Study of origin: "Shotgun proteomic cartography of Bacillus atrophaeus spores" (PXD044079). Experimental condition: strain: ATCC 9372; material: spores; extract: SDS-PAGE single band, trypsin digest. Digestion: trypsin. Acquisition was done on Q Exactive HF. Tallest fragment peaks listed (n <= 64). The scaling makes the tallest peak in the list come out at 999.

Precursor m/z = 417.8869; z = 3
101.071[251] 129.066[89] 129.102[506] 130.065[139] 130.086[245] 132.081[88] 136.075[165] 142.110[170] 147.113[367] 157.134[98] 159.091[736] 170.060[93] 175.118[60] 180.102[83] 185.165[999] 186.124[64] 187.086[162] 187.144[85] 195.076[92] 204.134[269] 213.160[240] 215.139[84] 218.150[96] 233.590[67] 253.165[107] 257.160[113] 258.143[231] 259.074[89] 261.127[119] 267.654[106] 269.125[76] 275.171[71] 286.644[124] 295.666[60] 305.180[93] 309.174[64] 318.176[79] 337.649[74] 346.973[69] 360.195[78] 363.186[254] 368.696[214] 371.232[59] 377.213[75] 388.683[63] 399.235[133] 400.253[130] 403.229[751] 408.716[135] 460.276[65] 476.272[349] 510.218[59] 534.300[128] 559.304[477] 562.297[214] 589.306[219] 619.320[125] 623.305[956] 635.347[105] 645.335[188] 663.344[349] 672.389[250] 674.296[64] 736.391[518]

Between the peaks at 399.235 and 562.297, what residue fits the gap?
The gap amounts to 163.062; the matching residue is tyrosine (Y) at residue mass 163.063.

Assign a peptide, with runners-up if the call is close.
LREYTWGAQK, 99%

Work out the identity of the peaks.
  101.071 imm Q
  129.102 y1-18
  130.086 y1-17
  136.075 imm Y
  147.113 y1
  159.091 imm W
  253.165 b2-17
  257.160 y2-18
  258.143 y2-17
  275.171 y2
  286.644 y5-17^2
  399.235 b3
  403.229 y4
  534.300 a4
  562.297 b4
  589.306 y5
  635.347 a5
  645.335 b5-18
  663.344 b5

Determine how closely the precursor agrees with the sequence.
Using the theoretical m/z of 417.8875, one obtains an error of -1.5 ppm.

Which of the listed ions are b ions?
b3, b4 and b5.

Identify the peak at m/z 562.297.
m/z 562.297 is b4: the first 4 residues (LREY), charge 1+.

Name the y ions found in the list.
y1, y2, y4 and y5.